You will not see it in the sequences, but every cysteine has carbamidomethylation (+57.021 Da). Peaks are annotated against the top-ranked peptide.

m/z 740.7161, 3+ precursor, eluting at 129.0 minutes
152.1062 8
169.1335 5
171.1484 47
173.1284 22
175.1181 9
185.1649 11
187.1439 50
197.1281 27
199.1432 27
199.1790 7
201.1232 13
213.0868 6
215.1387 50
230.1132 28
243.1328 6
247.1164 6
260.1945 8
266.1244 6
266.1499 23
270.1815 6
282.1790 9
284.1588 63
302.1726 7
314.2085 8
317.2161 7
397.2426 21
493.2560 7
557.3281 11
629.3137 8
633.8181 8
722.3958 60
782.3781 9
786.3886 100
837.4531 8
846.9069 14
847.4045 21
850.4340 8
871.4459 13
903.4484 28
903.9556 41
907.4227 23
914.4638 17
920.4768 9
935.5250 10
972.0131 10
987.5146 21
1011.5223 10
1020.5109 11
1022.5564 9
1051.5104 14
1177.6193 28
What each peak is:
m/z 175.1181: y1
m/z 786.3886: y7
m/z 1051.5104: y9
m/z 782.3781: y14²⁺
m/z 846.9069: y15²⁺
m/z 903.4484: y16²⁺
m/z 215.1387: b2
m/z 302.1726: b3
m/z 722.3958: y7-CH4SO
m/z 987.5146: y9-CH4SO
m/z 871.4459: y16-CH4SO²⁺
m/z 197.1281: b2-H2O
m/z 284.1588: b3-H2O
m/z 397.2426: b4-H2O
m/z 187.1439: a2
m/z 173.1284: internal SI-CO
m/z 201.1232: internal SI
m/z 243.1328: internal LE
m/z 266.1244: internal HQ
m/z 314.2085: internal SIL
m/z 847.4045: y15²⁺ iso1
m/z 903.9556: y16²⁺ iso1
Top hit: LTSILEDAVQVHQPPM(+15.99)VNGR - probable
Intensity explained: 61%; Cleavages seen: 8 of 19; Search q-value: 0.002; From protein: GTPase Der (der, Q9HXJ8); Taxon: Pseudomonas aeruginosa; Neutral mass: 2219.126 Da

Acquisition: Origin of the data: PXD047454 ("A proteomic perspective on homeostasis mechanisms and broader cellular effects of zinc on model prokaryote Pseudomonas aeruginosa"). The sample comes from Pseudomonas aeruginosa PAO1. Proteomic study of how zinc availability affects Pseudomonas aeruginosa, comparing cultures grown in M9 minimal medium with or without 14.2 µM added Zn2+. Strain MPAO1 and a cntM knockout unable to make the zinc-complexing metabolite pseudopaline were used, with biological triplicates analysed by both DDA and DIA. Sample details: material: cells; medium: M9 minimal medium; time: 16 h (mid-log phase). Protease: trypsin. Spectrometer: Q Exactive.